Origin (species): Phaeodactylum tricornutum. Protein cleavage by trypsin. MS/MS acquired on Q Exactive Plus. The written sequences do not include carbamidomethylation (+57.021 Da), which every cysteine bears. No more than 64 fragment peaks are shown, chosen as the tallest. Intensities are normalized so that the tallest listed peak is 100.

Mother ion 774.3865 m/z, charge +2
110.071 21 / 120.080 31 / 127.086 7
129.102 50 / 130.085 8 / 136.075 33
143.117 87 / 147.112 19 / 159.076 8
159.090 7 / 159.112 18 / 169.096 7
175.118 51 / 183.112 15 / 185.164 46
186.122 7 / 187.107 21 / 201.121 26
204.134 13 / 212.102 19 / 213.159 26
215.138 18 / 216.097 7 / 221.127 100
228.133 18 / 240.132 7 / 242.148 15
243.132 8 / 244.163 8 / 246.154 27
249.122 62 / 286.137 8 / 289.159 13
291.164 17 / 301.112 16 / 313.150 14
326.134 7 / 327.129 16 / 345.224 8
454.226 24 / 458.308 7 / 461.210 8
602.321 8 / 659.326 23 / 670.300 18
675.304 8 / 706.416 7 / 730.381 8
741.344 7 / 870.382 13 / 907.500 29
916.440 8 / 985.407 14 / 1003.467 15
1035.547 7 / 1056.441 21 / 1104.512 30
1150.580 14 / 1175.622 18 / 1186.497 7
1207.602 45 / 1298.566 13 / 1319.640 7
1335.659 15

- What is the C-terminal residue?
  R, that is, arginine.

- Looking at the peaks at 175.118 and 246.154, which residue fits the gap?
  The gap is 71.036, which matches alanine (A), residue mass 71.037.

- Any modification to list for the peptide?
  None to report.

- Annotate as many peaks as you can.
  175.118,y_1
246.154,y_2
675.304,y_6
916.440,y_8
1003.467,y_9
1104.512,y_10
187.107,b_2
169.096,b_2-H2O
313.150,b_4-H2O
159.112,a_2

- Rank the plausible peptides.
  {"SVGSITSQLQDDAAR": "99%"}